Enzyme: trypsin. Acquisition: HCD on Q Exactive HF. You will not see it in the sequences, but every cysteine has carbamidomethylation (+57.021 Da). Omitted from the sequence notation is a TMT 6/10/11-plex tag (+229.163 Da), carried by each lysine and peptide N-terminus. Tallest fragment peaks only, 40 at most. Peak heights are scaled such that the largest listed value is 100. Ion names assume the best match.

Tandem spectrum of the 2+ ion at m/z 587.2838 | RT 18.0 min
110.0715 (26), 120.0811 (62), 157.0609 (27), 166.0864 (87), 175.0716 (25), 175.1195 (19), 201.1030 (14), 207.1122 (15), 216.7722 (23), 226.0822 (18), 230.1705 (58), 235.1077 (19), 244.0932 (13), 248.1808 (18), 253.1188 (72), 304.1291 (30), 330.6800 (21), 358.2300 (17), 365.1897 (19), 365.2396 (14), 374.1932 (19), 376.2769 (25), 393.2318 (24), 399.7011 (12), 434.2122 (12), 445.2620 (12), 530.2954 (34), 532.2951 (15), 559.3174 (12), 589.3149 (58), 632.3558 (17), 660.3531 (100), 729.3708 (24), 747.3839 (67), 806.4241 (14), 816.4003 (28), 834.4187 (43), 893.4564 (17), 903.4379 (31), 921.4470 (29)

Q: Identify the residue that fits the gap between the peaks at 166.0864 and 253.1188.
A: gap=87.0324; residue=serine (S); residue mass=87.0320

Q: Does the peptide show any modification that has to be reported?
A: No, there is none to report.

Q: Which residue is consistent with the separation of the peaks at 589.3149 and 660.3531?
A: Delta = 71.0382; match: alanine (A) (residue mass 71.0371).

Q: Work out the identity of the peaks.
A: 120.0811 imm(F) | 157.0609 int SS-H2O | 166.0864 y1 | 175.0716 int SS | 230.1705 cleaved tag | 235.1077 y2-H2O | 253.1188 y2 | 358.2300 b1 | 445.2620 b2 | 532.2951 b3 | 589.3149 b4 | 632.3558 a5 | 660.3531 b5 | 729.3708 b6-H2O | 747.3839 b6 | 806.4241 a7 | 816.4003 b7-H2O | 834.4187 b7 | 893.4564 a8 | 903.4379 b8-H2O | 921.4470 b8

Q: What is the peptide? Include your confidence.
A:
#1 QSSGASSSSF [confident, 99%]

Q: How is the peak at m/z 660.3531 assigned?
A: Assignment for m/z 660.3531: b5, i.e. the first 5 residues (QSSGA), charge 1+.

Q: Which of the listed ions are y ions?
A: y1 and y2.